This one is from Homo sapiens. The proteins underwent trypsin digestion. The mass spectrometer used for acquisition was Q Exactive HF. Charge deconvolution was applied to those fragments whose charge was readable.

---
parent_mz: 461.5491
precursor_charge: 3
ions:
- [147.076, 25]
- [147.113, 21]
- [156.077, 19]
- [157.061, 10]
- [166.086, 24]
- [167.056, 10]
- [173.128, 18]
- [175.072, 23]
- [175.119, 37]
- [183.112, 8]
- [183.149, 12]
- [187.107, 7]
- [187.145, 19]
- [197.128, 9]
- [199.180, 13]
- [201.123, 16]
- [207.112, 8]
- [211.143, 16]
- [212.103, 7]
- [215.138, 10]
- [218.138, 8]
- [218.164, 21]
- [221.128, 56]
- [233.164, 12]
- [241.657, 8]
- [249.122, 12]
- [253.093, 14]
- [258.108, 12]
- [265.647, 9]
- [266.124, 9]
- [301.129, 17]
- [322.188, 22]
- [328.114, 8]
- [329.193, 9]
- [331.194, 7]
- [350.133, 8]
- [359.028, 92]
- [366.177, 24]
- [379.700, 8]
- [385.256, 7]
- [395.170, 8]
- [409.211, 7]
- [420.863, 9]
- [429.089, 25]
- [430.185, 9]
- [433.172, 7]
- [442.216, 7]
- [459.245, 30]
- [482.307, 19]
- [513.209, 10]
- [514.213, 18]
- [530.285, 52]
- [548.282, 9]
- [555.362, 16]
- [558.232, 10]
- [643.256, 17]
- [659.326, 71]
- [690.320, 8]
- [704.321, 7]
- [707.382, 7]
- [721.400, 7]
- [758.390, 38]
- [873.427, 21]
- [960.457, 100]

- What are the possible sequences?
  SSTFSDVEAHFR (99%)

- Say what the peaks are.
  960.457: y8, 659.326: y5, 530.285: y4, 758.390: y6, 175.119: y1, 459.245: y3, 147.076: a2, 175.072: b2, 322.188: y2, 873.427: y7, 258.108: b3-H2O, 157.061: b2-H2O, 265.647: y4++, 379.700: y6++, 350.133: int FSD, 442.216: y3-NH3

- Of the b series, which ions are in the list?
  b2.

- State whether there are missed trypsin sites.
  There are none.